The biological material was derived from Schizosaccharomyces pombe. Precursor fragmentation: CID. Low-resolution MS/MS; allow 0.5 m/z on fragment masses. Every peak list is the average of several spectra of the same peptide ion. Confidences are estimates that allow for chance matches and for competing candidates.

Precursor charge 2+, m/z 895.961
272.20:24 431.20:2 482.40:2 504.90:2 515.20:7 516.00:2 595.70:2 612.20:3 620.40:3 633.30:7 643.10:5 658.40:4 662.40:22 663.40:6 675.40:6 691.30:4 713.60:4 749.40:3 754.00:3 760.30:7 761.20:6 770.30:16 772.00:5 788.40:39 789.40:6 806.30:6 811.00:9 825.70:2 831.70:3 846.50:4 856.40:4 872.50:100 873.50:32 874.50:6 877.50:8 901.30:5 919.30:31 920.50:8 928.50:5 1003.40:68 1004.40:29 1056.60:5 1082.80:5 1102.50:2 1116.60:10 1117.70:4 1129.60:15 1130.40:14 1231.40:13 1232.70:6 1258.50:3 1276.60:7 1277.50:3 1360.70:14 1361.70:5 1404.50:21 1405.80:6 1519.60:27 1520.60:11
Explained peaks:
272.20 → y(2)
515.20 → y(4)
662.40 → y(5)
872.50 → y(7)
1003.40 → y(8)
1116.60 → y(9)
1231.40 → y(10)
1360.70 → y(11)
811.00 → y(13)++
431.20 → b(4)
675.40 → b(6)
788.40 → b(7)
919.30 → b(8)
1129.60 → b(10)
1276.60 → b(11)
1404.50 → b(12)
1519.60 → b(13)
770.30 → b(7)-H2O
901.30 → b(8)-H2O
1258.50 → b(11)-H2O
663.40 → y(5) M+1
789.40 → b(7) M+1
873.50 → y(7) M+1
1004.40 → y(8) M+1
1117.70 → y(9) M+1
1130.40 → b(10) M+1
1277.50 → b(11) M+1
1361.70 → y(11) M+1
1520.60 → b(13) M+1
Best hit: GILFEDIMPIFQDPR - 0.99
Modified residues: none; Formula: C83H127N19O23S; Calculated mass: 1789.9073 Da; Protein: Adenine phosphoribosyltransferase (apt1, O42842); Residues: 23-37; Organism: Schizosaccharomyces pombe; Residues the ladder does not order: G1-I2, L3-F4, P9-I10, P14-R15